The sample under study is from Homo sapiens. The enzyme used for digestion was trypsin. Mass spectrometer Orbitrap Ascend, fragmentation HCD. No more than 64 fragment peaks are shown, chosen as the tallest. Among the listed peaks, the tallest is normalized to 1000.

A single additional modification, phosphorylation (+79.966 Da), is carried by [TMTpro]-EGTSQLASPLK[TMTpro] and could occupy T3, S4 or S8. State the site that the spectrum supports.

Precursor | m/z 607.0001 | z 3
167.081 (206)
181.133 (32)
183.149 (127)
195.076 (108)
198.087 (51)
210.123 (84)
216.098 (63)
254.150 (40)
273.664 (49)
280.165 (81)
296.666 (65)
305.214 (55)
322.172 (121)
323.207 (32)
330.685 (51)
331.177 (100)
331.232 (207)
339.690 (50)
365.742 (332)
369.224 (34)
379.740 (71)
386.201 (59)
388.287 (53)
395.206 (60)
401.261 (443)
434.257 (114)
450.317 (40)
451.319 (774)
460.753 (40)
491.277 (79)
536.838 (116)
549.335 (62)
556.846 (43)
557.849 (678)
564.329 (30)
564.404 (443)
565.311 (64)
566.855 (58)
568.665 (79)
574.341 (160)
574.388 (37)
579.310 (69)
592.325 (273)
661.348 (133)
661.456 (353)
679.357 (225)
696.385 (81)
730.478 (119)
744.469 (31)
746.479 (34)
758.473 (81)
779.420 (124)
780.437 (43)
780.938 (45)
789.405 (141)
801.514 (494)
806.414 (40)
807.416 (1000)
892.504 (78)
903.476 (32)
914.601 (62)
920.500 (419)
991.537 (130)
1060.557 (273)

Localization to S8 is in line with b4 at 679.357, b5 at 807.416 and b6 at 920.500; localization to S4 is not. Looking at b3 at 592.325, b5 at 807.416 and b6 at 920.500, the match is with S8, not with T3. It is on S8, making the peptide [TMTpro]-EGTSQLAS[Phospho]PLK[TMTpro].

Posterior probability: 99%
Fragment matches:
198.087	int. SQ-H2O
216.098	int. SQ
305.214	cleaved tag
331.232	y3++
365.742	y4-H3PO4++
401.261	y5-H3PO4++
434.257	b1
451.319	y1
491.277	b2
564.329	a3
564.404	y2
574.341	p-H3PO4+++
592.325	b3
661.348	b4-H2O
661.456	y3
679.357	b4
730.478	y4-H3PO4
779.420	a5
789.405	b5-H2O
801.514	y5-H3PO4
807.416	b5
892.504	a6
903.476	b6-NH3
914.601	y6-H3PO4
920.500	b6
991.537	b7
1060.557	b8-H3PO4